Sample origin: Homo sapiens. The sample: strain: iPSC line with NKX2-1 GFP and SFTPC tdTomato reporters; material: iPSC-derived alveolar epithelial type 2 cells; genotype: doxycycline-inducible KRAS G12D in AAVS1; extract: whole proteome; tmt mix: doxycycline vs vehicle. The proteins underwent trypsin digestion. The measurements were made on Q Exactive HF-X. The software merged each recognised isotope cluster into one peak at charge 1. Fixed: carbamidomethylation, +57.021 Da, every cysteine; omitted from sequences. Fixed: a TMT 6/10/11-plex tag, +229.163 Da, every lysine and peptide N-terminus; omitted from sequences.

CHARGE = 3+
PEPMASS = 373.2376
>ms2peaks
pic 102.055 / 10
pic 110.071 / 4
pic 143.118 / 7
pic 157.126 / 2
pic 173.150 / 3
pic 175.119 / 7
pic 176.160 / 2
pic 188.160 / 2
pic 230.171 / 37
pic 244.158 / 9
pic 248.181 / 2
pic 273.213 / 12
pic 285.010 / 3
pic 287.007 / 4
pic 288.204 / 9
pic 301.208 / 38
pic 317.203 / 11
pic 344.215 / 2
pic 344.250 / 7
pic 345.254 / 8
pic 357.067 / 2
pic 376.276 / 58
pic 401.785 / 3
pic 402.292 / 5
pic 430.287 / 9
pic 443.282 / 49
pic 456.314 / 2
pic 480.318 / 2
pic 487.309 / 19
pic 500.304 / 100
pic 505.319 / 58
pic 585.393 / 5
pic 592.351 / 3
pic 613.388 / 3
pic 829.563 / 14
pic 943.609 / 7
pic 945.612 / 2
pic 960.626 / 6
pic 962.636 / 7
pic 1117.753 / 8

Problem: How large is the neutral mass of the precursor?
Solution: (m/z − 1.00728) × 3 = 1116.691 Da.

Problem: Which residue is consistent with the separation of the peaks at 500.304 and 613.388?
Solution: It works out to 113.084, which fits leucine or isoleucine (L/I) (residue mass 113.084).

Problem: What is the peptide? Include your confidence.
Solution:
* AAAGIEK, 95%

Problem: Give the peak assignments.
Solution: 376.28 is y1; 505.32 is y2; 301.21 is b1; 443.28 is b3; 500.30 is b4; 613.39 is b5; 487.31 is y2-H2O; 244.16 is y2-H2O²⁺; 273.21 is a1; 344.25 is a2; 585.39 is a5; 102.06 is imm(E); 230.17 is tag ion

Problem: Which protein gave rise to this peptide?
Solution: Large ribosomal subunit protein uL11m (MRPL11, Q9Y3B7), residues 93 to 99.